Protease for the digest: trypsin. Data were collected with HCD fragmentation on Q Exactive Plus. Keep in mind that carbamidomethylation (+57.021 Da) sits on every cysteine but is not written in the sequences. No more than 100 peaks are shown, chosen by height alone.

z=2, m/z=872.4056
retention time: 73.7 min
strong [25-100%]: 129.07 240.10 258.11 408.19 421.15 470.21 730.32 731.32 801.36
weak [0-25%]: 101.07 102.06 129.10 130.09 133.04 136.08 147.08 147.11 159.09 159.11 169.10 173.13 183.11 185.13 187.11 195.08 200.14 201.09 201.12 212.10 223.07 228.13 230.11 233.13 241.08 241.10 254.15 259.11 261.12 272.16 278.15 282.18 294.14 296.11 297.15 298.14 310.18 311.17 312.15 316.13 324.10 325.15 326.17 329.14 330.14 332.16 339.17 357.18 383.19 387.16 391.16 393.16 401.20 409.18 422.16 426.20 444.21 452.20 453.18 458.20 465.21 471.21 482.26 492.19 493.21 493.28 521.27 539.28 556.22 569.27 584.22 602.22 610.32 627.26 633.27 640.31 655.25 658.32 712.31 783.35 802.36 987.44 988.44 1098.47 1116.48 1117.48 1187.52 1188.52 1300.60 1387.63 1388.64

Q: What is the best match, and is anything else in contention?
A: EQVSLAEWAPYCYK (prob. 99%)

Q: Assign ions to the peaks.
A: 730.32 y5 | 240.10 b2-H2O | 258.11 b2 | 470.21 y3 | 421.15 internal PYC | 801.36 y6 | 731.32 y5 M+1 | 339.17 b3-H2O | 426.20 b4-H2O | 261.12 internal PY | 102.06 a1 | 987.44 y7 | 241.08 b2-NH3 | 1187.52 y9 | 310.18 y2 | 633.27 y4 | 296.11 internal YC-CO | 233.13 internal PY-CO | 802.36 y6 M+1 | 159.09 Imm-W | 201.09 internal AE | 324.10 internal YC | 584.22 internal PYCY | 187.11 internal VS | 387.16 internal AEW | 357.18 b3 | 201.12 internal SL | 1116.48 y8 | 169.10 internal AP | 147.11 y1 | 471.21 y3 M+1 | 129.10 y1-H2O | 1188.52 y9 M+1 | 422.16 internal PYC M+1 | 136.08 Imm-Y | 272.16 internal SLA | 492.19 internal APYC | 173.13 internal SL-CO | 401.20 internal SLAE | 539.28 b5-H2O | 1387.63 y11 | 988.44 y7 M+1 | 259.11 b2 M+1 | 130.09 y1-NH3 | 458.20 internal AEWA | 241.10 b2-H2O M+1 | 610.32 b6-H2O | 159.11 internal VS-CO | 230.11 a2 | 101.07 Imm-Q | 1117.48 y8 M+1 | 133.04 Imm-C(cam) | 228.13 internal QV | 183.11 internal SL-H2O | 1388.64 y11 M+1 | 200.14 internal QV-CO | 254.15 internal SLA-H2O | 452.20 y3-H2O | 185.13 internal LA | 453.18 y3-NH3 | 316.13 internal EW | 332.16 internal APY | 1300.60 y10 | 1098.47 y8-H2O | 444.21 b4